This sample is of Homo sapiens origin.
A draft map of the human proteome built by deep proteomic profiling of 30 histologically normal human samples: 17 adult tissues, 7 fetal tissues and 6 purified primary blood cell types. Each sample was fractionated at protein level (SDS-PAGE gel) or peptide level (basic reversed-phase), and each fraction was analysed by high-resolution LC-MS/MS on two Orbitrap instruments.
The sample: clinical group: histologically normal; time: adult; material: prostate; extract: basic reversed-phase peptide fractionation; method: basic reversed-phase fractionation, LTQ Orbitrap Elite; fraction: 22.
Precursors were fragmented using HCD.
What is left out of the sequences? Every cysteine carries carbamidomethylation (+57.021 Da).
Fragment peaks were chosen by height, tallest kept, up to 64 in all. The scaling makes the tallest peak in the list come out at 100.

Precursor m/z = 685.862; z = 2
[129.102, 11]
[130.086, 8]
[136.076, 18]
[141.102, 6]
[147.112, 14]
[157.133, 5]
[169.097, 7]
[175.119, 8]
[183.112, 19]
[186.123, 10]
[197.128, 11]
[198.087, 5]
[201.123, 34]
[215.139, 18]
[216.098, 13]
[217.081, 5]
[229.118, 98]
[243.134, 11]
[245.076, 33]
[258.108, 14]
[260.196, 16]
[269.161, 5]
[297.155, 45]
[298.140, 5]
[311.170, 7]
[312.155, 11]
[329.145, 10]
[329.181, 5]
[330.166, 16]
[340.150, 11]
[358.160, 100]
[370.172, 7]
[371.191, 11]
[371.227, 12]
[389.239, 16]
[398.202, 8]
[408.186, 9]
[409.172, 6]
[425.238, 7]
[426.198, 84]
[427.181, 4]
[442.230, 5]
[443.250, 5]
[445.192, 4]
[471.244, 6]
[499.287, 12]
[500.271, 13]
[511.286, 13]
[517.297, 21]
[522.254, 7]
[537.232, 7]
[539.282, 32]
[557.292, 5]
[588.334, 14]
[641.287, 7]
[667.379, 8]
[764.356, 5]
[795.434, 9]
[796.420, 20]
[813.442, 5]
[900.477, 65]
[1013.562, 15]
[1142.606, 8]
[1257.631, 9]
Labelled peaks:
147.112: y1 +K
260.196: y2 +L
389.239: y3 +E
517.297: y4 +Q
588.334: y5 +A
813.442: y7 +QP
900.477: y8 +S
1013.562: y9 +I
1142.606: y10 +E
1257.631: y11 +D
229.118: b2 +LD
358.160: b3 +E
471.244: b4 +I
129.102: y1-H2O
130.086: y1-NH3
371.227: y3-H2O
499.287: y4-H2O
500.271: y4-NH3
667.379: y6-H2O
795.434: y7-H2O
796.420: y7-NH3
442.230: y8-NH3++
340.150: b3-H2O
201.123: a2
330.166: a3
443.250: a4
141.102: internal PA-CO
169.097: internal PA
198.087: internal SQ-H2O
215.139: internal EI-CO
216.098: internal SQ
217.081: internal DE-CO
243.134: internal EI
245.076: internal DE
258.108: internal QE
297.155: internal QPA
311.170: internal ISQ-H2O
329.145: internal AQE
329.181: internal ISQ
371.191: internal QEL
426.198: internal PAQE
445.192: internal DEIS
539.282: internal PAQEL
First choice: LDEISQPAQELK [99%]
Molecular formula: C59H99N15O22 | Calculated monoisotopic mass: 1369.7089 Da | Explained intensity: 83% | Bonds covered: 10 of 11 | Measured neutral mass: 1369.709 Da | Stretches of unproven order: Q6-P7